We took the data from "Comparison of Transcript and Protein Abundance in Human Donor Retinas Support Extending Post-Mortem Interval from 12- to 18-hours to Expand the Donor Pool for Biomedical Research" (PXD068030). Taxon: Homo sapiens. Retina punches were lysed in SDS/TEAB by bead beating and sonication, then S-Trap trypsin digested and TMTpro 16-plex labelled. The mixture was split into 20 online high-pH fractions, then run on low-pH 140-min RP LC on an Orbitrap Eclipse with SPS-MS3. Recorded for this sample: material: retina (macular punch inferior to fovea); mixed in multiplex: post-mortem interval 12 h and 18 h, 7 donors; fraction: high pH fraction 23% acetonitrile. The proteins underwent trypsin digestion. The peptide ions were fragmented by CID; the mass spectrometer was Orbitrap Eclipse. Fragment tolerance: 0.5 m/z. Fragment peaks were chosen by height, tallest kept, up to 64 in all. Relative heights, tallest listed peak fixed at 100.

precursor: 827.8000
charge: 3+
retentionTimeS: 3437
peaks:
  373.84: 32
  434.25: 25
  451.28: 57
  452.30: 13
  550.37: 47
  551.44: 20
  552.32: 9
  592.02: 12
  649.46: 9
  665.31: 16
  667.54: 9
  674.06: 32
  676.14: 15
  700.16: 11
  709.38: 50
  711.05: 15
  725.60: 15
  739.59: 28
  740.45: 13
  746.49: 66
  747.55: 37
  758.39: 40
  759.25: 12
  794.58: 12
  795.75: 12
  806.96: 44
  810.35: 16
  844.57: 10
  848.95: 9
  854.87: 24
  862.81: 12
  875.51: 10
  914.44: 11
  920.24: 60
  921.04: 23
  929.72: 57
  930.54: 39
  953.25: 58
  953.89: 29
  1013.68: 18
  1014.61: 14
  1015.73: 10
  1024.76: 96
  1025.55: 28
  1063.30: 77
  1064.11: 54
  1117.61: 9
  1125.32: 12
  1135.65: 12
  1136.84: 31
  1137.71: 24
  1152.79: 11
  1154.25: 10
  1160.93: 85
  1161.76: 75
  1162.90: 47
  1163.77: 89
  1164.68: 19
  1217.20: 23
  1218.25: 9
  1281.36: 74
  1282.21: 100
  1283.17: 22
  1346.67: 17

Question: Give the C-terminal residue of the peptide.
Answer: K, that is, lysine.

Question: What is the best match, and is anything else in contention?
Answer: (tmtpro)-EPQVYTLPPSRDELTK(tmtpro)
ID confidence: near certain
Alternative assignments: n/a

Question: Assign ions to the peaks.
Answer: 434.25 [b1]; 451.28 [y1]; 452.30 [y1 isotope]; 665.31 [y3 or b9++]; 674.06 [y9++]; 700.16 [b10-H2O++]; 709.38 [b10++]; 758.39 [b4]; 759.25 [b4 isotope]; 794.58 [y4]; 844.57 [b12++]; 862.81 [y12++]; 1024.76 [y15++]; 1117.61 [b7-H2O]; 1135.65 [b7]; 1152.79 [y7]; 1346.67 [y9]